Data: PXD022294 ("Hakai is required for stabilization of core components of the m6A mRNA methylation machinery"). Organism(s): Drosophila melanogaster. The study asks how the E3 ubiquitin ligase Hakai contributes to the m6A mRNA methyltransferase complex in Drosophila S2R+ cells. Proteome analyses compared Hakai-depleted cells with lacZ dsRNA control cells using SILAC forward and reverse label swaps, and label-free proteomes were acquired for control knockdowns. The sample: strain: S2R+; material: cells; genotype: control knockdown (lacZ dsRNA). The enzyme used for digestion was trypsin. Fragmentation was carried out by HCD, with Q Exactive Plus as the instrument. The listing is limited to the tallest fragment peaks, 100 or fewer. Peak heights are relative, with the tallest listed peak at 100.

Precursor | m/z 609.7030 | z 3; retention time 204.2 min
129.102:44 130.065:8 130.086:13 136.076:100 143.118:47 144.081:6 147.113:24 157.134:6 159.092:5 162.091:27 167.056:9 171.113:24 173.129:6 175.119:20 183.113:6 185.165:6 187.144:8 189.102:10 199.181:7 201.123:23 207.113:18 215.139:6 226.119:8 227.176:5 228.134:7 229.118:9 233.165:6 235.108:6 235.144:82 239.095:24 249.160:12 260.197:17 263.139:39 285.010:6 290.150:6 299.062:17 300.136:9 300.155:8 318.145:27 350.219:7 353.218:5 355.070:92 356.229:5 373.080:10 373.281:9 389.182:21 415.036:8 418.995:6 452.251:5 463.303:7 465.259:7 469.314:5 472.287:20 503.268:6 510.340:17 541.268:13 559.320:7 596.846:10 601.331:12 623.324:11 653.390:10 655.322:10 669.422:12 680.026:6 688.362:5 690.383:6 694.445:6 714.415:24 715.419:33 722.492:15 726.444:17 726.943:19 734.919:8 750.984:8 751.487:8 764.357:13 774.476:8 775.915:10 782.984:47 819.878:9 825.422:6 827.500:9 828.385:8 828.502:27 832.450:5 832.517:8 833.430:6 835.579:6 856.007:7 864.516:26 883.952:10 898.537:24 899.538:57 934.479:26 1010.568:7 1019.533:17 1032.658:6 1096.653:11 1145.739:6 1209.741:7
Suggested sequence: VYLNKLNM[+15.9949]ILVHILK - firm, 99%
Theoretical neutral mass: 1826.0852 Da; Cleavages seen: 12 of 14; Organism: Drosophila melanogaster; Measured neutral mass: 1826.087 Da; Stretches of unproven order: N7-M8, L10-V11
Peak annotations: 147.113: y1; 260.197: y2; 373.281: y3; 187.144: y3^2+; 510.340: y4; 722.492: y6; 835.579: y7; 1096.653: y9; 1209.741: y10; 669.422: y11^2+; 726.444: y12^2+; 782.984: y13^2+; 864.516: y14^2+; 263.139: b2; 129.102: y1-H2O; 130.086: y1-NH3; 1032.658: y9-CH4SO; 1145.739: y10-CH4SO; 694.445: y12-CH4SO^2+; 750.984: y13-CH4SO^2+; 774.476: y13-NH3^2+; 832.517: y14-CH4SO^2+; 856.007: y14-NH3^2+; 601.331: b5-NH3; 714.415: b6-NH3; 235.144: a2; 350.219: int LVH; 356.229: int LNK; 463.303: int ILVH; 469.314: int LNKL; 503.268: int KLNM[+15.9949]; 136.076: imm. Y; 726.943: y12^2+ 13C; 751.487: y13-CH4SO^2+ 13C